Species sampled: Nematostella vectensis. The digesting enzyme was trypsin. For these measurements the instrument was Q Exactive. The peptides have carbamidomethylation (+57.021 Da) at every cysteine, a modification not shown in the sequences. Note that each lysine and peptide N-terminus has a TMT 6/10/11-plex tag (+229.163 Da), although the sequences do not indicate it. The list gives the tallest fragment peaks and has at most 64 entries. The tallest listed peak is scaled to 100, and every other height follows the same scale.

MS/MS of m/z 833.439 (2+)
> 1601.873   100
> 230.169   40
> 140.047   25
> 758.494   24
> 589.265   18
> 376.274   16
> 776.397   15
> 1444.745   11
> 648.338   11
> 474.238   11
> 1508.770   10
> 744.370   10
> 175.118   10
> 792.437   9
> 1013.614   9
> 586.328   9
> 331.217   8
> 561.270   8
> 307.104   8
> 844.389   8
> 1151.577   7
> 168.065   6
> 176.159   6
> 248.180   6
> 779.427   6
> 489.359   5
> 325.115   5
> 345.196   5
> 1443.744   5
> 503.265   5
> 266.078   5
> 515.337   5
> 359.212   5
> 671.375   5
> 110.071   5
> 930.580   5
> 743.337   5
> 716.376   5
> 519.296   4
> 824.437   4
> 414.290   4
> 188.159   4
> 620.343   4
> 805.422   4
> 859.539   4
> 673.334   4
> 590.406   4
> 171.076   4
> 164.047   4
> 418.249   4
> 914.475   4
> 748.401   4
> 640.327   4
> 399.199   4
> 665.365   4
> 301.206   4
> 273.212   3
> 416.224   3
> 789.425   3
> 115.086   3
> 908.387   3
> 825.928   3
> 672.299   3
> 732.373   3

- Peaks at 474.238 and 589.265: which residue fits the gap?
  A gap of 115.027 fits aspartate (D), residue mass 115.027.

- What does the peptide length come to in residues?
  Peptide length = 11 residues.

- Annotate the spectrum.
  376.274 → y1
489.359 → y2
590.406 → y3
758.494 → y5
859.539 → y6
930.580 → y7
359.212 → b1
474.238 → b2
589.265 → b3
908.387 → b6
1013.614 → y8-CH4SO
672.299 → b4-CH4SO
743.337 → b5-CH4SO
844.389 → b6-CH4SO
331.217 → a1
561.270 → a3
824.437 → p-H2O²⁺
230.169 → tag ion

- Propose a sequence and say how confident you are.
  #1 EDDM[+15.9949]ATPATLK, 0.99

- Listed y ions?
  y1, y2, y3, y5, y6 and y7.

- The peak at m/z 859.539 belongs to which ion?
  The ion observed at m/z 859.539 is y6. It represents the last 6 residues (TPATLK), charge 1+.